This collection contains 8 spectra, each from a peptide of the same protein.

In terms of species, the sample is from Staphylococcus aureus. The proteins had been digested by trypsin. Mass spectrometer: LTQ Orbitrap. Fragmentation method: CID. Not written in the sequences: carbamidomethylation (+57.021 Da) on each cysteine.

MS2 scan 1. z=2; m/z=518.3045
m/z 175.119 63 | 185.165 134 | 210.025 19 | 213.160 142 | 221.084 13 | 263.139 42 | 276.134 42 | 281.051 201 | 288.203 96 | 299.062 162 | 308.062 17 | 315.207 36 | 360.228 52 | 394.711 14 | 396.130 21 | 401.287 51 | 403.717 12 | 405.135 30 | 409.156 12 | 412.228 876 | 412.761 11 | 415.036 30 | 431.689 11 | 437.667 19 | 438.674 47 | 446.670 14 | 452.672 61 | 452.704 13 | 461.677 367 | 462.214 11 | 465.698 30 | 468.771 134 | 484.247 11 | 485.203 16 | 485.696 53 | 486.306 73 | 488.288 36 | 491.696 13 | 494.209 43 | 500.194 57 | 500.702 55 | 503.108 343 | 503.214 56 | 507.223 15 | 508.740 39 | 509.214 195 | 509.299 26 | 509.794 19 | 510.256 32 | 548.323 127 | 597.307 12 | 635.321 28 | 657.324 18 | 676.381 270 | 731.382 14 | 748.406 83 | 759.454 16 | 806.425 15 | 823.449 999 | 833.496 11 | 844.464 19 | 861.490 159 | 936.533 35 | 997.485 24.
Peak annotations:
- y1, 175.12
- y2, 288.20
- y3, 401.29
- y4, 548.32
- y5, 676.38
- y6, 823.45
- y6²⁺, 412.23
- y7, 936.53
- y7²⁺, 468.77
- b2, 213.16
- b3, 360.23
- b4, 488.29
- b5, 635.32
- b6, 748.41
- b7, 861.49
- y6-CH4SO, 759.45
- y6-NH3, 806.43
- y6-NH3²⁺, 403.72
- b6-NH3, 731.38
- b7-NH3, 844.46
- a2, 185.17
- a7, 833.50
- p-CH4SO²⁺, 486.31
- p-H2O²⁺, 509.30
- p-NH3²⁺, 509.79
- int. FQ, 276.13
Sequence: VLFQM[Oxidation]LLR [very high, 99%]

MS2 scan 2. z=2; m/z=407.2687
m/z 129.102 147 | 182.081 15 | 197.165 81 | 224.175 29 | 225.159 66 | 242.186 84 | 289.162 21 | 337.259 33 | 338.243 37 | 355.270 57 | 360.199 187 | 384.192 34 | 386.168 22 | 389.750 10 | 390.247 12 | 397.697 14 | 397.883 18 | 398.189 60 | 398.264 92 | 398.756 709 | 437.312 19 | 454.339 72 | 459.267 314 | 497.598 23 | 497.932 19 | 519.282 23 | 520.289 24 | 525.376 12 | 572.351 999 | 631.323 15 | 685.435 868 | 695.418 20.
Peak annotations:
- y2, 289.16
- y3, 360.20
- y4, 459.27
- y5, 572.35
- y6, 685.44
- b2, 242.19
- b3, 355.27
- b4, 454.34
- b5, 525.38
- b2-H2O, 224.18
- b2-NH3, 225.16
- b3-H2O, 337.26
- b3-NH3, 338.24
- b4-NH3, 437.31
- p-H2O²⁺, 398.26
- p-NH3²⁺, 398.76
Sequence: KLLVANR [very high, 99%]

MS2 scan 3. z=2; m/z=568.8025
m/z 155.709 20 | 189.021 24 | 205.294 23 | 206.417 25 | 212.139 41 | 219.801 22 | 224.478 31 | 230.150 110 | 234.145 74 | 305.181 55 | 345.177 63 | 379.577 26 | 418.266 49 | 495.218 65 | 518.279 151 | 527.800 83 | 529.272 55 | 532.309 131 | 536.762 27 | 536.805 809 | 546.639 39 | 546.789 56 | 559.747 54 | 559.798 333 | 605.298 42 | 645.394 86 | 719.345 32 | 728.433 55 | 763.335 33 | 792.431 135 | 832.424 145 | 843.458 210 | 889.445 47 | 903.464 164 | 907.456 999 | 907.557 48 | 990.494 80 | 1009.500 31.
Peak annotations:
- y2, 234.15
- y3, 305.18
- y4, 418.27
- y5, 532.31
- y6, 645.39
- y7, 792.43
- y8, 907.46
- y9²⁺, 518.28
- b2, 230.15
- b3, 345.18
- b5, 605.30
- b6, 719.35
- b7, 832.42
- b8, 903.46
- b9, 990.49
- y7-CH4SO, 728.43
- y8-CH4SO, 843.46
- y8-H2O, 889.45
- b2-H2O, 212.14
- p-CH4SO²⁺, 536.81
- p-H2O²⁺, 559.80
Sequence: TKDM[Oxidation]INIASK [very high, 99%]

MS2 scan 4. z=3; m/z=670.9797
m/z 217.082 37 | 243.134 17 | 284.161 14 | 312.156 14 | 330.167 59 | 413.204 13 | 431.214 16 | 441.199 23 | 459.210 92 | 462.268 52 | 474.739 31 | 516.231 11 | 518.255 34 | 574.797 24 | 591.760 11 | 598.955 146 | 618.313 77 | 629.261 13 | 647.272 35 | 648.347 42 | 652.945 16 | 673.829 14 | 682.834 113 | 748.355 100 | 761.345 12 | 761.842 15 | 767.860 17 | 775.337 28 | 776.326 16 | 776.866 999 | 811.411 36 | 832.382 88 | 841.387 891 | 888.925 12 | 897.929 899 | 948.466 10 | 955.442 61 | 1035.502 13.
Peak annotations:
- y4, 462.27
- y5, 648.35
- y6, 811.41
- y7, 948.47
- y7²⁺, 474.74
- y8, 1035.50
- y8²⁺, 518.26
- y9²⁺, 574.80
- y10²⁺, 618.31
- y11²⁺, 682.83
- y12²⁺, 748.36
- y13²⁺, 776.87
- y14²⁺, 841.39
- y15²⁺, 897.93
- y15³⁺, 598.96
- y16²⁺, 955.44
- b2, 217.08
- b3, 330.17
- b4, 459.21
- b5, 516.23
- b6, 647.27
- b13²⁺, 775.34
- y11-H2O²⁺, 673.83
- y13-H2O²⁺, 767.86
- y14-H2O²⁺, 832.38
- y15-H2O²⁺, 888.93
- b3-H2O, 312.16
- b4-H2O, 441.20
- b6-H2O, 629.26
- b11-H2O²⁺, 591.76
- a4, 431.21
- int. IE, 243.13
Sequence: TDIEGMESLSHYWSTVR [very high, 99%]

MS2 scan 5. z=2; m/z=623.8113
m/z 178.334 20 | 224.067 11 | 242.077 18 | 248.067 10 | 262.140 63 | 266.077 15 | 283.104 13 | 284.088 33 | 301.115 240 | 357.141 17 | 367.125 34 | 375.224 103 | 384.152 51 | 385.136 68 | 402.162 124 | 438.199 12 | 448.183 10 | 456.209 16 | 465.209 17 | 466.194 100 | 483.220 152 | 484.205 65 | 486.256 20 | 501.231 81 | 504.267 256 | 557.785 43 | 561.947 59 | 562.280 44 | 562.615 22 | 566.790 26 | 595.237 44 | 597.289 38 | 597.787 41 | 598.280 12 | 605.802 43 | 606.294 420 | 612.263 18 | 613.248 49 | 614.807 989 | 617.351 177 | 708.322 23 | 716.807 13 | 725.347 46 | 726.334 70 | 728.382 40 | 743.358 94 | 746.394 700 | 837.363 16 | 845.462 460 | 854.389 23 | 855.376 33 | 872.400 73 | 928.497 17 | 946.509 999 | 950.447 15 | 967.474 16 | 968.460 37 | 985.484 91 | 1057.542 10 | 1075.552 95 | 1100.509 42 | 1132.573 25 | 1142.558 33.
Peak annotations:
- y2, 262.14
- y3, 375.22
- y4, 504.27
- y5, 617.35
- y6, 746.39
- y7, 845.46
- y8, 946.51
- y9, 1075.55
- y10, 1132.57
- y10²⁺, 566.79
- b3, 301.12
- b4, 402.16
- b5, 501.23
- b7, 743.36
- b8, 872.40
- b9, 985.48
- b10, 1100.51
- y4-H2O, 486.26
- y6-H2O, 728.38
- y8-H2O, 928.50
- y9-H2O, 1057.54
- y10-H2O²⁺, 557.79
- b3-H2O, 283.10
- b3-NH3, 284.09
- b4-H2O, 384.15
- b4-NH3, 385.14
- b5-H2O, 483.22
- b5-NH3, 484.21
- b6-H2O, 612.26
- b6-NH3, 613.25
- b7-H2O, 725.35
- b7-NH3, 726.33
- b8-H2O, 854.39
- b8-NH3, 855.38
- b9-H2O, 967.47
- b9-NH3, 968.46
- p-H2O²⁺, 614.81
Sequence: NGETVEIEIDK [very high, 99%]

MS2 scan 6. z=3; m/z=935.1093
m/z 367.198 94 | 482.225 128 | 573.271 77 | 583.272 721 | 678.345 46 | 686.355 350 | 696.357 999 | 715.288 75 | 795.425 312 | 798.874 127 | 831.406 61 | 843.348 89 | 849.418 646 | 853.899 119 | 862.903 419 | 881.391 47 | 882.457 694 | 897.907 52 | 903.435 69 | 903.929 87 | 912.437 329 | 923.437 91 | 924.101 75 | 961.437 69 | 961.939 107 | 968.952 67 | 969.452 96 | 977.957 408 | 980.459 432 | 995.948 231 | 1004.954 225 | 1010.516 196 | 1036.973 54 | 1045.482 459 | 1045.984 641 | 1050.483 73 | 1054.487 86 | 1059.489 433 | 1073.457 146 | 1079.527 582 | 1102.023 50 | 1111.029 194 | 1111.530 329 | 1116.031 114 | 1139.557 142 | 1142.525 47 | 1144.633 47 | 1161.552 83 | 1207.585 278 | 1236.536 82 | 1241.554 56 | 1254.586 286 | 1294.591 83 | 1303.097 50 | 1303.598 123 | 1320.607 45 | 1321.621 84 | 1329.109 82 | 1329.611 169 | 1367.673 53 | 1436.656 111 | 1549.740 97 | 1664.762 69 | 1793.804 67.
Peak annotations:
- y3, 367.20
- y4, 482.23
- y5, 583.27
- y6, 696.36
- y7, 795.43
- y8, 882.46
- y9, 1010.52
- y10, 1139.56
- y11, 1254.59
- y12, 1367.67
- y14²⁺, 798.87
- y15²⁺, 862.90
- y16²⁺, 912.44
- y17²⁺, 977.96
- y18²⁺, 1059.49
- y19²⁺, 1116.03
- y23²⁺, 1303.10
- b6, 573.27
- b7, 686.36
- b8, 849.42
- b9, 980.46
- b10, 1079.53
- b11, 1207.59
- b12, 1321.62
- b13, 1436.66
- b14, 1549.74
- b15, 1664.76
- b16, 1793.80
- y6-H2O, 678.35
- y15-H2O²⁺, 853.90
- y16-H2O²⁺, 903.44
- y16-NH3²⁺, 903.93
- y17-H2O²⁺, 968.95
- y17-NH3²⁺, 969.45
- y18-H2O²⁺, 1050.48
- y23-NH3²⁺, 1294.59
- b8-H2O, 831.41
- y23²⁺ M+1, 1303.60
Sequence: VVGDMALYMVQNDLDEQSVITDGYK [very high, 99%]

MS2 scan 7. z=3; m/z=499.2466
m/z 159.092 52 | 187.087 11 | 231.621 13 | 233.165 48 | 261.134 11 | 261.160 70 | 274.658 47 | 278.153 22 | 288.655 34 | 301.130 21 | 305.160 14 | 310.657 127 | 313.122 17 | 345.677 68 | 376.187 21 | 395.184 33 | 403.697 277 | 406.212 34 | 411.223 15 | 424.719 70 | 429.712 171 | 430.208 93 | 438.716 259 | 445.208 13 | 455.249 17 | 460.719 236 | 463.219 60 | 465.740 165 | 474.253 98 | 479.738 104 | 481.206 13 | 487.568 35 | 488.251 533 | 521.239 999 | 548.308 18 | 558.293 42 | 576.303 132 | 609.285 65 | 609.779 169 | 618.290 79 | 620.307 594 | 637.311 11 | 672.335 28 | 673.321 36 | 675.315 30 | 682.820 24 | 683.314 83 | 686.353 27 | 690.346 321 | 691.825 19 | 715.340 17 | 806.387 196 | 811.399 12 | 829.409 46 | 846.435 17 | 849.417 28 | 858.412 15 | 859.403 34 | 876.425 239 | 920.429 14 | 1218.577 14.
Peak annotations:
- y2, 278.15
- y3, 406.21
- y4, 521.24
- y5, 620.31
- y5²⁺, 310.66
- y6, 806.39
- y6²⁺, 403.70
- y7, 920.43
- y7²⁺, 460.72
- y10²⁺, 618.29
- y11²⁺, 691.83
- b2, 261.16
- b3, 376.19
- b4, 463.22
- b5, 576.30
- b6, 690.35
- b7, 876.43
- b10, 1218.58
- y6-NH3²⁺, 395.18
- y10-H2O²⁺, 609.29
- y10-NH3²⁺, 609.78
- y11-H2O²⁺, 682.82
- y11-NH3²⁺, 683.31
- b4-H2O, 445.21
- b5-H2O, 558.29
- b6-H2O, 672.34
- b6-NH3, 673.32
- b7-H2O, 858.41
- b7-NH3, 859.40
- a2, 233.17
- a5, 548.31
- int. NW, 301.13
- imm. W, 159.09
Sequence: IFDSLNWVDQMK [very high, 99%]

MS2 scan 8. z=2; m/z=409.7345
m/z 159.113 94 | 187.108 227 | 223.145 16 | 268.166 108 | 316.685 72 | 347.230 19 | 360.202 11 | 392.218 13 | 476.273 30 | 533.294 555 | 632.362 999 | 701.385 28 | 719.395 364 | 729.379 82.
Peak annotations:
- y3, 347.23
- y4, 476.27
- y5, 533.29
- y6, 632.36
- y6²⁺, 316.69
- y7, 719.40
- y7²⁺, 360.20
- b2, 187.11
- y7-H2O, 701.39
- b3-H2O, 268.17
- a2, 159.11
Sequence: VSVGETVK [very high, 99%]

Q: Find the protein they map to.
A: Pyruvate carboxylase (pycA, A0A0H3JRU9).

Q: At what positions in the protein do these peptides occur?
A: KLLVANR (6-12), TKDMINIASK (554-563), VLFQMLLR (607-614), IFDSLNWVDQMK (646-657), TDIEGMESLSHYWSTVR (796-812), VVGDMALYMVQNDLDEQSVITDGYK (881-905), NGETVEIEIDK (1012-1022), VSVGETVK (1093-1100).

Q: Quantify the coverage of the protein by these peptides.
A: Coverage: 98 of 1150 residues, 9%.